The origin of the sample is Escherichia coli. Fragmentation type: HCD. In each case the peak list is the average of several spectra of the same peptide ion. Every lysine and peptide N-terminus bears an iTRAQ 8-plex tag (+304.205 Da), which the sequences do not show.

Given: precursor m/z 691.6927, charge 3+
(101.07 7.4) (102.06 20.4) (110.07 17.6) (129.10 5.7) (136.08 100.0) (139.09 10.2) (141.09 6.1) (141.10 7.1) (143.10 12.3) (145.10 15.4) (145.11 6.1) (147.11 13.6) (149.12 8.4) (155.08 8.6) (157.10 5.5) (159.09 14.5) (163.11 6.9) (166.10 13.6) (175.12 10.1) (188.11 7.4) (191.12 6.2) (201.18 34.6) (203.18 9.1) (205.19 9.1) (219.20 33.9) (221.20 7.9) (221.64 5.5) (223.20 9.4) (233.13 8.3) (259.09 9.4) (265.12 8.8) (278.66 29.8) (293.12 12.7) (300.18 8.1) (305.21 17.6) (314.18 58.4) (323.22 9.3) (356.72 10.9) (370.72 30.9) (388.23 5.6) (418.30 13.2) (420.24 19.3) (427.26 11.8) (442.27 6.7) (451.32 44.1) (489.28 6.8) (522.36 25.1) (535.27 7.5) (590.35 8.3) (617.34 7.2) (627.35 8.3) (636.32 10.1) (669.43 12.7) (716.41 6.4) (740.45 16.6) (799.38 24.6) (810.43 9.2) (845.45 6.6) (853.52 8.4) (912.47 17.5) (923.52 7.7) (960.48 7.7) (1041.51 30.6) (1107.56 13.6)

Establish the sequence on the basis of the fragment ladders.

The precursor m/z of 691.6927 at charge 3+ translates to a neutral mass of 2072.056 Da.

For the y series, read from the C-terminus and start from water plus a proton (19.018):
y1 451.32: +432.30 = K(+304.21)
y2 522.36: +71.04 = A
y3 669.43: +147.07 = F
Between the last y ion and the whole peptide (MH+): 1403.63 = a gap (residues unknown)

b series (read from the N-terminus; start 1.007, a proton):
b1 420.24: +419.23 = maybe D, after taking off the terminal +304.21
b2 535.27: +115.03 = D
b3 636.32: +101.05 = T
b4 799.38: +163.06 = Y
b5 912.47: +113.09 = L/I
b6 1041.51: +129.04 = E

Across the two ladders, b 1041.51 to the complement of y 669.43: 363.13 = a gap (residues unknown)

Sequence with mass gaps: (419.23 Da)DTYLE(363.13 Da)FAK. L = Leu or Ile.

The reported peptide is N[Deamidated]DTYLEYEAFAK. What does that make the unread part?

[iTRAQ8plex]-N[Deamidated] weighs 419.232, for the gap of 419.23.
YEA weighs 363.143, for the gap of 363.13.
The peptide's calculated mass is 2072.056 Da.

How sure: 0.99
Interpreted peaks:
102.06: Imm-E
136.08: Imm-Y
305.21: whole tag
420.24: b1
451.32: y1
522.36: y2
535.27: b2
636.32: b3
669.43: y3
799.38: b4
912.47: b5
1041.51: b6